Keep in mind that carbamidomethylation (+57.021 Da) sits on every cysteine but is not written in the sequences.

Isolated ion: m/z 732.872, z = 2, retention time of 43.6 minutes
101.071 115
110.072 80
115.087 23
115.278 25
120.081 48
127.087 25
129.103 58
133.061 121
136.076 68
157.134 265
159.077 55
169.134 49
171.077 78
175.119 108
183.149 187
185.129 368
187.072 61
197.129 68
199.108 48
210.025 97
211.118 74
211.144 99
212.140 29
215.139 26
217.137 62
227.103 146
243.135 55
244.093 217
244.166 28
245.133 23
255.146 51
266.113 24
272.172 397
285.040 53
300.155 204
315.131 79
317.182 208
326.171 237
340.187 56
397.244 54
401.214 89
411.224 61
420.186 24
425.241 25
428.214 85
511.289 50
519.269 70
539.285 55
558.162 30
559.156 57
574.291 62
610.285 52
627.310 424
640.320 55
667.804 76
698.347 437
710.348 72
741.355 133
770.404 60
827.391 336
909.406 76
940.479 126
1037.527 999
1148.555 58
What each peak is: y(1) 175.119, y(2) 272.172, y(3) 401.214, y(5) 627.310, y(6) 698.347, y(7) 827.391, y(8) 940.479, y(9) 1037.527, y(9)^2+ 519.269, b(2) 185.129, b(3) 300.155, b(4) 428.214, y(2)-NH3 255.146, y(5)-NH3 610.285, y(10)-NH3 1148.555, y(10)-H2O^2+ 574.291, a(2) 157.134, int(AD-CO) 159.077, int(PI-CO) 183.149, int(AD) 187.072, int(PE-CO) 199.108, int(PI) 211.144, int(IE-CO) 215.139, int(PE) 227.103, int(IE) 243.135, int(DQ) 244.093, int(ADQ) 315.131, int(PIE) 340.187, int(PIEA) 411.224, Q immonium 101.071
Assignment: LADQPIEAPEEPR, 0.99
PTMs: none
Matched intensity: 70%
Cleavages seen: 10 of 12
Protein: Utrophin (UTRN, P46939)
Protein's organism: Homo sapiens
Precursor neutral mass: 1463.729 Da

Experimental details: The sample was obtained from Homo sapiens. Sample conditions: material: brain microvessels; extract: tryptic peptides (FASP). The digest was prepared with trypsin. Instrument = Q Exactive HF; fragmentation = HCD.